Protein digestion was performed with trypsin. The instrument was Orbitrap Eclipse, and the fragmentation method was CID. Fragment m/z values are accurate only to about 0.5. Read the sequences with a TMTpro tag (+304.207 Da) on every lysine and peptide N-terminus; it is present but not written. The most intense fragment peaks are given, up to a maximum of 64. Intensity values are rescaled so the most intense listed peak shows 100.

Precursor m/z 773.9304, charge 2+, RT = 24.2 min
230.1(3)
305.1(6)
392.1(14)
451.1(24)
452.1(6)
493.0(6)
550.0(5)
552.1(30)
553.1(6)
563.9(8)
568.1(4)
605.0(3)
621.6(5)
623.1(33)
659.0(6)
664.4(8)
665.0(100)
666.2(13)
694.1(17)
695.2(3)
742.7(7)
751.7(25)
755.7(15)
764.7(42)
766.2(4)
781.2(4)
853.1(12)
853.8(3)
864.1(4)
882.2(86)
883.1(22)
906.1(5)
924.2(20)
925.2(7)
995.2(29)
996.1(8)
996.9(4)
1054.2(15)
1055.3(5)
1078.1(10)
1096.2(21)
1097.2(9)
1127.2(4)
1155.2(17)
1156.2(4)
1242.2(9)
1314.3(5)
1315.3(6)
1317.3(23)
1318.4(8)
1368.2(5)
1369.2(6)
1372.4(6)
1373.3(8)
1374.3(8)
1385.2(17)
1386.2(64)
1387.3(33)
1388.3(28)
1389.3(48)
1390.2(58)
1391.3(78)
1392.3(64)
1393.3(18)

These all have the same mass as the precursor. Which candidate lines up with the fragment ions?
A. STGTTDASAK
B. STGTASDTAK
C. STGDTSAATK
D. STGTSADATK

Candidate C. Tally of matched b and y ions: 7 for A, 9 for B, 17 for C and 11 for D.

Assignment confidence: 0.99
Annotated peaks:
y1 451.1
y2 552.1
y3 623.1
y4 694.1
y5 781.2
y6 882.2
y8 1054.2
y9 1155.2
b1 392.1
b2 493.0
b3 550.0
b4 665.0
b5 766.2
b6 853.1
b7 924.2
b8 995.2
b9 1096.2
y3-H2O 605.0
b7-H2O 906.1
precursor-H2O++ 764.7
y1 13C 452.1
y2 13C 553.1
b4 13C 666.2
y4 13C 695.2
y6 13C 883.1
b7 13C 925.2
b8 13C 996.1
y8 13C 1055.3
b9 13C 1097.2
y9 13C 1156.2